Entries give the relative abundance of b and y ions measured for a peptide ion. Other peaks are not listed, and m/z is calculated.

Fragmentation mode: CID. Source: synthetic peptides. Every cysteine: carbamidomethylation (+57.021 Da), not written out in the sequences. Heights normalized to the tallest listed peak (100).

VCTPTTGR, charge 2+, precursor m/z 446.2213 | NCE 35
175.119 = 5.2 [y1+]
232.140 = 6.1 [y2+]
260.106 = 45.9 [b2+]
266.148 = 1.2 [y5++]
316.672 = 7.3 [y6++]
333.188 = 4.2 [y3+]
361.154 = 25.8 [b3+]
396.687 = 17.9 [y7++]
434.236 = 17.5 [y4+]
458.207 = 1.6 [b4+]
531.289 = 56.0 [y5+]
559.254 = 3.0 [b5+]
632.336 = 100.0 [y6+]
660.302 = 0.6 [b6+]
717.324 = 2.5 [b7+]
792.367 = 2.5 [y7+]

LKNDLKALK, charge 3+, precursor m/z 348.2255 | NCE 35
147.113 = 3.2 [y1+]
166.121 = 0.1 [y3++]
230.168 = 2.5 [y4++]
236.132 = 0.5 [b4++]
242.186 = 5.4 [b2+]
260.197 = 0.9 [y2+]
286.710 = 100.0 [y5++]
292.674 = 0.5 [b5++]
331.234 = 13.8 [y3+]
344.224 = 0.1 [y6++]
356.229 = 0.9 [b3+]
356.721 = 0.9 [b6++]
392.240 = 1.0 [b7++]
401.245 = 18.3 [y7++]
448.782 = 5.4 [b8++]
459.329 = 5.9 [y4+]
465.293 = 17.7 [y8++]
471.256 = 46.9 [b4+]
572.413 = 0.8 [y5+]
584.340 = 1.3 [b5+]
687.440 = 0.3 [y6+]
712.435 = 0.5 [b6+]
783.472 = 0.3 [b7+]
801.483 = 0.4 [y7+]
896.556 = 0.1 [b8+]

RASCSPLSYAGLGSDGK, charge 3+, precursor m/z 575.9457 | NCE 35
204.134 = 2.9 [y2+]
228.146 = 3.1 [b2+]
232.111 = 0.9 [y5++]
238.108 = 0.7 [b4++]
315.178 = 1.5 [b3+]
317.164 = 2.8 [y7++]
319.161 = 8.5 [y3+]
330.150 = 6.0 [b6++]
352.682 = 3.9 [y8++]
386.692 = 6.6 [b7++]
406.193 = 17.4 [y4+]
430.208 = 8.8 [b8++]
434.214 = 5.0 [y9++]
463.215 = 54.1 [y5+]
475.208 = 5.0 [b4+]
477.730 = 9.9 [y10++]
511.740 = 9.8 [b9++]
547.258 = 100.0 [b10++]
562.240 = 11.1 [b5+]
576.299 = 0.5 [y6+]
582.798 = 2.8 [y12++]
626.314 = 4.7 [y13++]
632.311 = 82.0 [b12++]
633.320 = 58.8 [y7+]
659.293 = 8.6 [b6+]
660.822 = 22.6 [b13++]
704.338 = 35.4 [b14++]
704.357 = 35.4 [y8+]
706.330 = 4.4 [y14++]
749.846 = 54.0 [y15++]
761.851 = 8.4 [b15++]
772.377 = 9.6 [b7+]
785.364 = 6.2 [y16++]
790.362 = 9.3 [b16++]
859.409 = 5.5 [b8+]
867.421 = 6.7 [y9+]
954.453 = 7.2 [y10+]
1022.472 = 3.0 [b9+]
1067.537 = 0.3 [y11+]
1093.510 = 0.5 [b10+]
1150.531 = 2.2 [b11+]
1164.589 = 0.6 [y12+]
1251.622 = 0.1 [y13+]
1411.652 = 0.1 [y14+]

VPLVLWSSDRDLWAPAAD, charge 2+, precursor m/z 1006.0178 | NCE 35
310.213 = 2.7 [b3+]
373.172 = 44.4 [y4+]
409.281 = 2.5 [b4+]
444.209 = 27.1 [y5+]
507.754 = 0.5 [y9++]
522.365 = 4.7 [b5+]
565.267 = 0.4 [y10++]
577.322 = 0.8 [b10++]
630.288 = 8.3 [y6+]
652.299 = 0.3 [y12++]
691.377 = 2.3 [b12++]
708.444 = 8.1 [b6+]
743.372 = 4.1 [y7+]
745.339 = 4.1 [y13++]
784.417 = 3.1 [b13++]
795.476 = 7.4 [b7+]
801.881 = 2.9 [y14++]
819.936 = 16.6 [b14++]
851.415 = 4.9 [y15++]
858.399 = 4.9 [y8+]
868.462 = 9.4 [b15++]
882.508 = 11.8 [b8+]
903.981 = 19.4 [b16++]
939.499 = 45.4 [b17++]
956.484 = 5.1 [y17++]
997.535 = 6.2 [b9+]
1014.500 = 4.0 [y9+]
1129.527 = 7.8 [y10+]
1153.636 = 6.5 [b10+]
1216.559 = 11.1 [y11+]
1268.663 = 3.6 [b11+]
1303.591 = 12.7 [y12+]
1381.747 = 17.4 [b12+]
1489.671 = 9.9 [y13+]
1567.827 = 53.2 [b13+]
1602.755 = 3.9 [y14+]
1638.864 = 100.0 [b14+]
1701.823 = 0.8 [y15+]
1877.991 = 0.1 [b17+]

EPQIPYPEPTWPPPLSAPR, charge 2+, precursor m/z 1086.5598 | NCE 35
343.209 = 1.1 [y3+]
355.161 = 0.8 [b3+]
430.241 = 1.6 [y4+]
468.245 = 3.8 [b4+]
510.785 = 0.4 [y9++]
543.325 = 0.2 [y5+]
565.298 = 1.1 [b5+]
609.835 = 2.4 [y11++]
640.378 = 1.6 [y6+]
674.356 = 0.1 [y12++]
722.883 = 10.6 [y13++]
728.361 = 3.8 [b6+]
737.430 = 7.5 [y7+]
804.414 = 1.4 [y14++]
825.414 = 1.5 [b7+]
834.483 = 100.0 [y8+]
909.483 = 5.7 [y16++]
954.457 = 4.1 [b8+]
1020.562 = 6.7 [y9+]
1022.039 = 3.0 [y18++]
1051.510 = 0.1 [b9+]
1121.610 = 0.7 [y10+]
1152.557 = 0.8 [b10+]
1218.663 = 30.9 [y11+]
1338.636 = 16.5 [b11+]
1347.706 = 1.2 [y12+]
1435.689 = 1.3 [b12+]
1444.758 = 52.9 [y13+]
1532.742 = 0.2 [b13+]
1607.822 = 3.3 [y14+]
1704.874 = 53.2 [y15+]
1742.879 = 0.6 [b15+]
1817.958 = 0.8 [y16+]
1829.911 = 0.9 [b16+]
1900.948 = 1.6 [b17+]
1946.017 = 0.2 [y17+]
1998.001 = 0.1 [b18+]

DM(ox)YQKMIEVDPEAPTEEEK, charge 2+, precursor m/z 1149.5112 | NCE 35
405.198 = 0.8 [y3+]
426.133 = 0.8 [b3+]
515.240 = 0.1 [y9++]
534.241 = 0.9 [y4+]
554.192 = 1.6 [b4+]
572.754 = 0.2 [y10++]
622.288 = 0.2 [y11++]
635.278 = 0.7 [b10++]
635.288 = 0.7 [y5+]
682.286 = 0.7 [b5+]
732.341 = 14.3 [y6+]
743.351 = 0.1 [y13++]
748.326 = 0.1 [b12++]
803.378 = 11.2 [y7+]
813.327 = 3.3 [b6+]
832.371 = 0.8 [b14++]
872.919 = 0.9 [y15++]
882.895 = 0.6 [b15++]
926.411 = 8.1 [b7+]
932.421 = 1.8 [y8+]
936.948 = 0.8 [y16++]
947.416 = 0.5 [b16++]
1011.937 = 6.7 [b17++]
1029.474 = 100.0 [y9+]
1055.454 = 4.8 [b8+]
1091.998 = 10.0 [y18++]
1144.500 = 0.1 [y10+]
1154.522 = 4.0 [b9+]
1243.569 = 7.0 [y11+]
1269.549 = 47.5 [b10+]
1372.611 = 10.2 [y12+]
1485.696 = 5.7 [y13+]
1495.644 = 4.5 [b12+]
1566.682 = 6.8 [b13+]
1616.736 = 5.5 [y14+]
1663.734 = 0.3 [b14+]
1744.831 = 2.1 [y15+]
1764.782 = 0.1 [b15+]
1872.890 = 0.1 [y16+]